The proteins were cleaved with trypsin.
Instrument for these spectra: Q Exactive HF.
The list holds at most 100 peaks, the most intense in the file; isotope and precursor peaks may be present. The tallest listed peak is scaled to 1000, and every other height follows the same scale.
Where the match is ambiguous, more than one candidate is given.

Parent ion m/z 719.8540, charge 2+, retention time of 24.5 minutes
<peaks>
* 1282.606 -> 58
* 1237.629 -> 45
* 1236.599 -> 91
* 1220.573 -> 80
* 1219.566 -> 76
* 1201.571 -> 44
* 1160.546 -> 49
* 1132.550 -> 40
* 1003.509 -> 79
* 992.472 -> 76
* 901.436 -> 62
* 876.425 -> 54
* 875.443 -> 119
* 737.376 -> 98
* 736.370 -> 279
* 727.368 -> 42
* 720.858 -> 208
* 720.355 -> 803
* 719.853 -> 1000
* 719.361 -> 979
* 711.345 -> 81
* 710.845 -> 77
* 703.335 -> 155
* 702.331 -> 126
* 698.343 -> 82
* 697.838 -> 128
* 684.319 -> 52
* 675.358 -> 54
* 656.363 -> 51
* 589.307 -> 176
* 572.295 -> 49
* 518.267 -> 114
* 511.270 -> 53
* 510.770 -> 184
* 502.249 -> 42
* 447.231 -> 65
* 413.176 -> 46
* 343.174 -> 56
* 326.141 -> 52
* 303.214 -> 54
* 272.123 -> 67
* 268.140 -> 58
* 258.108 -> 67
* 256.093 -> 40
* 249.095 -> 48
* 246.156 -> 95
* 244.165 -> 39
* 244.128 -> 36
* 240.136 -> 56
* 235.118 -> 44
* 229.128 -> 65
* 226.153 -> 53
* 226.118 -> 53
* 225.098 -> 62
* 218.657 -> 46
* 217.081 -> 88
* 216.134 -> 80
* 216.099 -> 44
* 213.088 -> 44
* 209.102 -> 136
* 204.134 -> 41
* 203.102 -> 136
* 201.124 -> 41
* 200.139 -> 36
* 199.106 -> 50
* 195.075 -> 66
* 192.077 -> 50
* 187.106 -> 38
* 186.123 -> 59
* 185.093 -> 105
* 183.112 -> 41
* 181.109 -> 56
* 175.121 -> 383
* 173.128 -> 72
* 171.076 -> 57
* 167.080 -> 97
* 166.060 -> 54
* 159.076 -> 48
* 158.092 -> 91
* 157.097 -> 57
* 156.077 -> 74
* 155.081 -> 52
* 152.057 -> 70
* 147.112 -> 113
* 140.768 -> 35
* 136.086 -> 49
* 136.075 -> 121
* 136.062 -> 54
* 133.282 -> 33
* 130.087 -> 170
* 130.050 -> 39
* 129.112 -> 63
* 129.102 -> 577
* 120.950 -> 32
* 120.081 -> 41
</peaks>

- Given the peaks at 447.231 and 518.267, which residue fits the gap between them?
  It works out to 71.036, which fits alanine (A) (residue mass 71.037).

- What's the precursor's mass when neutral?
  The m/z less the proton mass (1.00728), all multiplied by 2, is 1437.693 Da.

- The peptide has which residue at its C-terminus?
  Arginine, i.e. R.

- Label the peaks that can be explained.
  120.081 imm(F) | 129.112 imm(R) | 158.092 y1-17 | 175.121 y1 | 185.093 b2-18 | 203.102 b2 | 229.128 y2-17 | 246.156 y2 | 272.123 b3-18 | 343.174 y3-17 | 447.231 y4 | 502.249 y9-17^2 | 510.770 y9^2 | 511.270 y9^2+i | 518.267 y5 | 589.307 y6 | 703.335 b6 | 710.845 precursor-18^2 | 711.345 precursor-17^2 | 719.853 precursor^2 | 720.355 precursor^2+i | 720.858 precursor^2+2i | 736.370 y7 | 737.376 y7+i | 875.443 y8-17 | 992.472 b9 | 1003.509 y9-17 | 1132.550 y10-17 | 1219.566 y11-17 | 1220.573 y11-17+i | 1236.599 y11

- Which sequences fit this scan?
  TTSEQRFAASNAR
How sure: near certain
Other contenders: none